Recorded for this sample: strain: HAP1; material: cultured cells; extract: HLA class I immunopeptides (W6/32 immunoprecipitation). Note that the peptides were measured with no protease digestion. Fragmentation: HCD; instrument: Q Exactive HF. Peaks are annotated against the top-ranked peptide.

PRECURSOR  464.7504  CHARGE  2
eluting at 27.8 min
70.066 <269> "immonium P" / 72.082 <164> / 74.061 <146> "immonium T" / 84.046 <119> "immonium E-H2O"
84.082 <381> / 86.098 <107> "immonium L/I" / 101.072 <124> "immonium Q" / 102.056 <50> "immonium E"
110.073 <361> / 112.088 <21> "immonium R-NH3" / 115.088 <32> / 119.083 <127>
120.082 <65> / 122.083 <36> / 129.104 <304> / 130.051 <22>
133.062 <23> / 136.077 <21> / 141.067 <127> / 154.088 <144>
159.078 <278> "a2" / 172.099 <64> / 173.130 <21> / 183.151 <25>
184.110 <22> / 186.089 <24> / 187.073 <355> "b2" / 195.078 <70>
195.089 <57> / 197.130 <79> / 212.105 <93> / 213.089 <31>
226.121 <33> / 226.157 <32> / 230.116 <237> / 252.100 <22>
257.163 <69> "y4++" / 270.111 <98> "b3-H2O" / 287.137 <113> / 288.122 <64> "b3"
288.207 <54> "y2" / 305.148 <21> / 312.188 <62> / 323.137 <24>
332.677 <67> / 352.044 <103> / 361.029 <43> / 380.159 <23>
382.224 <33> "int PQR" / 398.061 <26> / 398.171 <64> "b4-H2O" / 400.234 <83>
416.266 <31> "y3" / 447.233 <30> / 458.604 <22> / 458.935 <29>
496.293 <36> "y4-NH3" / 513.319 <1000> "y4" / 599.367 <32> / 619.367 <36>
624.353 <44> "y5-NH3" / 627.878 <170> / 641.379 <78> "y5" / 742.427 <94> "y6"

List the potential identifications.
GETQPQRL
Estimated confidence: firm, 99%

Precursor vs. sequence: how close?
The mass error is +9.5 ppm, as the calculated m/z is 464.7460.